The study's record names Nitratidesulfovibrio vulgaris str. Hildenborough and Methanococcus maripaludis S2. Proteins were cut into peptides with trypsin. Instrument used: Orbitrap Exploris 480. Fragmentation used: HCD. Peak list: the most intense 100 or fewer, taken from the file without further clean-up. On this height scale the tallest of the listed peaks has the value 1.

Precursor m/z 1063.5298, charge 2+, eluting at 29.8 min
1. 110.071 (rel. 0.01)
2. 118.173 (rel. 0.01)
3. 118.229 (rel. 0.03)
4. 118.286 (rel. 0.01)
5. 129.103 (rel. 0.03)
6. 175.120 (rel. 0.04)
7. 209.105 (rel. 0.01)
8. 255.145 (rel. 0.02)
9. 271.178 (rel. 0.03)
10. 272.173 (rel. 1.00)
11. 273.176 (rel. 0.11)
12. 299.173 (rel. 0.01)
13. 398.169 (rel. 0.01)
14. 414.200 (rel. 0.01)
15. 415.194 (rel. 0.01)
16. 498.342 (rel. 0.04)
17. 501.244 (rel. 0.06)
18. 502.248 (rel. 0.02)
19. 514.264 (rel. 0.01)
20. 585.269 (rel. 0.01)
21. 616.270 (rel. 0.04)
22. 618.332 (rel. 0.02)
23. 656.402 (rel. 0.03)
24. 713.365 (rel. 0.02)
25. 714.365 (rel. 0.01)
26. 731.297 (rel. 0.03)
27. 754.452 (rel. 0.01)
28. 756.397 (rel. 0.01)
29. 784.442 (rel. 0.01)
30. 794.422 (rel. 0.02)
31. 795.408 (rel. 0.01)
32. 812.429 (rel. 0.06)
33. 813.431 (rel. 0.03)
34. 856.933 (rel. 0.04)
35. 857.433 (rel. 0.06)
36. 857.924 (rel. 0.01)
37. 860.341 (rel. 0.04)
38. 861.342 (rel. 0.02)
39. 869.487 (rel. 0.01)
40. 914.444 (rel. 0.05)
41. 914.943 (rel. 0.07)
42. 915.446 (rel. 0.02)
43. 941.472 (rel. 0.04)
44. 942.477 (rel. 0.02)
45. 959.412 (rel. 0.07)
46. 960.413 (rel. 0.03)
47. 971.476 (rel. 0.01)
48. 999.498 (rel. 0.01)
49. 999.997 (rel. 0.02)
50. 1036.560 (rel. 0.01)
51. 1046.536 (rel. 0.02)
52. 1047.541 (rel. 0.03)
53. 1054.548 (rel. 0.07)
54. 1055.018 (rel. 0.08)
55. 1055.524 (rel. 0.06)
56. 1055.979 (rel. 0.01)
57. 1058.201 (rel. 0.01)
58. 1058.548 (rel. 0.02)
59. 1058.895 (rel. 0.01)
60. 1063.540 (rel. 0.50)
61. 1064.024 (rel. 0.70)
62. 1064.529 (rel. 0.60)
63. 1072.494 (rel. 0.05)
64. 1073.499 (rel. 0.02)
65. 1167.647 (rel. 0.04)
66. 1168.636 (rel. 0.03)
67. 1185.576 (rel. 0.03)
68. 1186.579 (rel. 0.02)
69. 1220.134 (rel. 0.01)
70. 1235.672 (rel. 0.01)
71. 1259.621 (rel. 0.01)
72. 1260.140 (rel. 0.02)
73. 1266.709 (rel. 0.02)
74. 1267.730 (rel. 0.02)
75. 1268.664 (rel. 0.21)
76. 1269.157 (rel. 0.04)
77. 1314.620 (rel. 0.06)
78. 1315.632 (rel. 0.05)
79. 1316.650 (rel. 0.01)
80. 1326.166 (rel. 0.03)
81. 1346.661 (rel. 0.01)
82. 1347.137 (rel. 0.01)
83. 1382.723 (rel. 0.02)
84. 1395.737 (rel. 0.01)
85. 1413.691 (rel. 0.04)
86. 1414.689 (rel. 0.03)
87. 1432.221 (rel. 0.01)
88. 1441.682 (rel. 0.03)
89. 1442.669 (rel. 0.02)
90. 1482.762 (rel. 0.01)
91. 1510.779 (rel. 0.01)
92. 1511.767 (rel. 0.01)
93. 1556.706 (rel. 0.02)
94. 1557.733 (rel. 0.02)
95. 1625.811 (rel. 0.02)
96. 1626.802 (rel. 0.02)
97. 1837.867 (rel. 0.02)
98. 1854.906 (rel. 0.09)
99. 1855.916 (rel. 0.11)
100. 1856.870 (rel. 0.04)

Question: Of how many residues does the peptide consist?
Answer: The peptide has 21 residues.

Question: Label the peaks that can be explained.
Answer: y_1 (175.120) | y_2-NH3 (255.145) | a_4 (271.178) | y_2 (272.173) | y_2 13C (273.176) | b_4 (299.173) | b_5 (414.200) | N(+0.98)GNK internal (415.194) | y_5 (501.244) | y_5 13C (502.248) | b_7 (585.269) | y_6 (616.270) | b_8 (713.365) | b_8 13C (714.365) | y_7 (731.297) | b_9-H2O (794.422) | b_9-NH3 (795.408) | b_9 (812.429) | b_9 13C (813.431) | y_16^2+ (856.933) | y_16^2+ 13C (857.433) | y_8 (860.341) | y_8 13C (861.342) | y_17^2+ (914.444) | y_17^2+ 13C (914.943) | y_17^2+ 13C2 (915.446) | b_10 (941.472) | b_10 13C (942.477) | y_9 (959.412) | y_9 13C (960.413) | y_19^2+ (999.498) | y_19^2+ 13C (999.997) | b_11 (1054.548) | precursor-NH3^2+ (1055.018) | precursor-NH3^2+ 13C (1055.524) | y_10 (1072.494) | y_10 13C (1073.499) | b_12 (1167.647) | y_11 (1185.576) | y_11 13C (1186.579) | b_13 (1266.709) | y_12 (1314.620) | y_12 13C (1315.632) | y_13 (1413.691) | y_13 13C (1414.689) | b_15 (1510.779) | b_16 (1625.811) | b_16 13C (1626.802) | b_19-NH3 (1837.867)

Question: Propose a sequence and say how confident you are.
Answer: AGGIN(+0.98)GNKVELIVEDDGGDPR
P(correct): 99%

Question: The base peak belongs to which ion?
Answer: At m/z 272.173: y_2, corresponding to the last 2 residues (PR), charge 1+.

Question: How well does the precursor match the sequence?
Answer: Error +7.7 ppm vs. calculated m/z 1063.5216.